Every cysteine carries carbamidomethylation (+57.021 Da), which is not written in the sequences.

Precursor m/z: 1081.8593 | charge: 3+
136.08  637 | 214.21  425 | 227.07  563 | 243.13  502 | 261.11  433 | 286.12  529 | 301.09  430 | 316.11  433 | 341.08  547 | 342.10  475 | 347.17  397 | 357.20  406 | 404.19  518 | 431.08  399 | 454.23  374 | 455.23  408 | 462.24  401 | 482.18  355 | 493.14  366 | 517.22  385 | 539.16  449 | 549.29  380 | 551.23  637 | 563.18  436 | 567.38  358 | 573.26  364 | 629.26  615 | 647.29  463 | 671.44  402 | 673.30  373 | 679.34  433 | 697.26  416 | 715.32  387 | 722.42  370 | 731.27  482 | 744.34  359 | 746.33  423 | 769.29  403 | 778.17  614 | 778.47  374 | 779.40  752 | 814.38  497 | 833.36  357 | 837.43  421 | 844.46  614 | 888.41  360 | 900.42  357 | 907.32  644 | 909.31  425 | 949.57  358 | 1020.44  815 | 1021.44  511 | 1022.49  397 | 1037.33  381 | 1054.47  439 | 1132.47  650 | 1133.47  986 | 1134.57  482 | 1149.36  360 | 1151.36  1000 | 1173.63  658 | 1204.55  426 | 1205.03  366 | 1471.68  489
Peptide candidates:
- ELSYWVASNLYGVATEQQALLEMQDTGAR, 0.90
Chemical formula: C142H219N37O48S | Backbone bonds with an ion: 11 of 28 | Organism: Trichodesmium erythraeum
Ion assignments:
136.08  637 "imm Y" | 214.21  425 "n/a" | 227.07  563 "n/a" | 243.13  502 "b2" | 261.11  433 "n/a" | 286.12  529 "n/a" | 301.09  430 "n/a" | 316.11  433 "n/a" | 341.08  547 "n/a" | 342.10  475 "n/a" | 347.17  397 "n/a" | 357.20  406 "n/a" | 404.19  518 "y4" | 431.08  399 "n/a" | 454.23  374 "n/a" | 455.23  408 "n/a" | 462.24  401 "n/a" | 482.18  355 "n/a" | 493.14  366 "b4" | 517.22  385 "n/a" | 539.16  449 "n/a" | 549.29  380 "n/a" | 551.23  637 "n/a" | 563.18  436 "n/a" | 567.38  358 "n/a" | 573.26  364 "n/a" | 629.26  615 "n/a" | 647.29  463 "y6" | 671.44  402 "n/a" | 673.30  373 "n/a" | 679.34  433 "b5" | 697.26  416 "n/a" | 715.32  387 "n/a" | 722.42  370 "n/a" | 731.27  482 "n/a" | 744.34  359 "n/a" | 746.33  423 "n/a" | 769.29  403 "n/a" | 778.17  614 "y7" | 778.47  374 "n/a" | 779.40  752 "n/a" | 814.38  497 "n/a" | 833.36  357 "n/a" | 837.43  421 "n/a" | 844.46  614 "n/a" | 888.41  360 "n/a" | 900.42  357 "n/a" | 907.32  644 "y8" | 909.31  425 "n/a" | 949.57  358 "n/a" | 1020.44  815 "y9" | 1021.44  511 "y9 isotope" | 1022.49  397 "n/a" | 1037.33  381 "n/a" | 1054.47  439 "n/a" | 1132.47  650 "n/a" | 1133.47  986 "y10" | 1134.57  482 "y10 isotope" | 1149.36  360 "n/a" | 1151.36  1000 "n/a" | 1173.63  658 "n/a" | 1204.55  426 "y11" | 1205.03  366 "n/a" | 1471.68  489 "b26++"

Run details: The analysed material came from Trichodesmium erythraeum IMS101. Sample details: strain: IMS101. The peptides come from proteins digested with trypsin. Spectrometer: Orbitrap Fusion. Fragment m/z values are accurate only to about 0.5.